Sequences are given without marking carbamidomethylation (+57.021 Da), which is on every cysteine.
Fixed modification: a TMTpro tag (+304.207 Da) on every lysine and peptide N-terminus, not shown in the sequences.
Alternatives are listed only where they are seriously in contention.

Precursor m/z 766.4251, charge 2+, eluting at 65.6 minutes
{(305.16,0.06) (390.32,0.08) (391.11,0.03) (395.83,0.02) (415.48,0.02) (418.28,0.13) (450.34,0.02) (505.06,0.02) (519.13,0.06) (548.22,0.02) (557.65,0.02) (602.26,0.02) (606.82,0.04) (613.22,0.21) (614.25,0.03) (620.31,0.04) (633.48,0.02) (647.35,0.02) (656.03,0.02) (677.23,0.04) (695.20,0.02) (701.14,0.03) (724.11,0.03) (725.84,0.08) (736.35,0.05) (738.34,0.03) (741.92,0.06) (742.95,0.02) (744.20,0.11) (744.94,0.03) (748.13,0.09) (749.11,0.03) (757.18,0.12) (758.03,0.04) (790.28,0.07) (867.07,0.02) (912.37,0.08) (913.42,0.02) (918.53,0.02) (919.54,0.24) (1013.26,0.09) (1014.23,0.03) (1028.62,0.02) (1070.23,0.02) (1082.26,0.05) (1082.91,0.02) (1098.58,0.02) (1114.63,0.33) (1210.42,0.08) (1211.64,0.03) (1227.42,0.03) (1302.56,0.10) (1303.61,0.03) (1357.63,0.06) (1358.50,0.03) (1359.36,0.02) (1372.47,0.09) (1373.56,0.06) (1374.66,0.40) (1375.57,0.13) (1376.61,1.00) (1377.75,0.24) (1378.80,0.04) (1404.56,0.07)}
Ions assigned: y4 = 613.22 | y7 +GLE = 912.37 | y8 +T = 1013.26 | y9 +T = 1114.63 | b1 +L = 418.28 | b2 +T = 519.13 | b3 +T = 620.31 | b4 +G = 677.23 | b5 +L = 790.28 | b6 +E = 919.54 | b8 +YQ = 1210.42 | b9 +F = 1357.63 | y2-NH3 = 305.16 | y5-H2O = 724.11 | b3-H2O = 602.26 | a1 = 390.32 | parent-H2O(2+) = 757.18 | y4+i = 614.25 | y7+i = 913.42 | y8+i = 1014.23 | b9+i = 1358.50
Call: LTTGLEYQFR, confident, 99%
Mods: only the fixed ones | Formula: C64[13C]7H111N15[15N]2O20 | Calculated mass: 1530.8367 Da | Bonds covered: 8 of 9 | From protein: Titin (TTN, Q8WZ42) | Location: 22150-22159 | Observed mass: 1530.836 Da

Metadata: Sample origin: Homo sapiens. Proteins were subjected to digestion with trypsin. Mass spectrometer: Orbitrap Fusion Lumos. Fragmentation method: CID. Fragment tolerance: 0.5 m/z.